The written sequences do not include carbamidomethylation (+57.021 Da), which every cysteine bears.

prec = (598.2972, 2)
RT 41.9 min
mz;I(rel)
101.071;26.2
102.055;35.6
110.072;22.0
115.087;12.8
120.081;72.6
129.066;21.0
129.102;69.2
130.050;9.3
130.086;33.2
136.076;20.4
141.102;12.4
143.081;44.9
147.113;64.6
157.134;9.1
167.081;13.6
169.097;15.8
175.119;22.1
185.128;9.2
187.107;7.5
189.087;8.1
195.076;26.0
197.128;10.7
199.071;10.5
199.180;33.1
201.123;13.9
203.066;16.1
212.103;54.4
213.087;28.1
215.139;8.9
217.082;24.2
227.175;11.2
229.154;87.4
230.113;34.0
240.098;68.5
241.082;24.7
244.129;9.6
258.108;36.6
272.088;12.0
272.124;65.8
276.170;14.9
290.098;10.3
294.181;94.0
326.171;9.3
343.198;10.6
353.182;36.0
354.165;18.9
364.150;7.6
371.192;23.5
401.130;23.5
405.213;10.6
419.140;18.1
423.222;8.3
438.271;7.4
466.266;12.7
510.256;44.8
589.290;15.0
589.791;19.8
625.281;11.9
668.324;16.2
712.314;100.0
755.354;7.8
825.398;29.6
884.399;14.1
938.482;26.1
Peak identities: a1+ = 101.071 | imm(E) = 102.055 | imm(F) = 120.081 | y1-H2O+ = 129.102 | y1-NH3+ = 130.086 | y1+ = 147.113 | internal SE-CO = 189.087 | internal SE-H2O = 199.071 | internal LI-CO = 199.180 | internal IS = 201.123 | internal SD = 203.066 | internal SE = 217.082 | internal LI = 227.175 | a2+ = 230.113 | b2-H2O+ = 240.098 | b2-NH3+ = 241.082 | b2+ = 258.108 | internal SDS-H2O = 272.088 | y2-H2O+ = 276.170 | internal SDS = 290.098 | y2+ = 294.181 | a3+ = 343.198 | b3-H2O+ = 353.182 | b3-NH3+ = 354.165 | internal SEF = 364.150 | b3+ = 371.192 | y3-H2O+ = 405.213 | internal SDSE = 419.140 | y3+ = 423.222 | b4-H2O+ = 466.266 | y4+ = 510.256 | precursor-H2O++ = 589.290 | precursor-H2O++ isotope = 589.791 | y5+ = 625.281 | b6-H2O+ = 668.324 | y6+ = 712.314 | b7-H2O+ = 755.354 | y7+ = 825.398 | b8-H2O+ = 884.399 | y8+ = 938.482
Best hit: QELISDSEFK
Reliability: 99%
Precursor mass error: +2.5 ppm
Intensity explained: 68%
Cleavages seen: 8 of 9
Order not shown by the fragments: Q1-E2

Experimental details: The specimen is from Synechococcus elongatus PCC 7942 = FACHB-805. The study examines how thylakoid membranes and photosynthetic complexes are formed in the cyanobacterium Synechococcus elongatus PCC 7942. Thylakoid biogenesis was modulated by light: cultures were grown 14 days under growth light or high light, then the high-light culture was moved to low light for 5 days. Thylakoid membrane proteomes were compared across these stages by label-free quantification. Sample conditions: strain: PCC 7942; material: isolated thylakoid membranes; genotype: wild type; medium: BG11; treatment: growth light (40 µmol photons m-2 s-1); time: 14 days. Enzyme: trypsin. These spectra were measured on Q Exactive.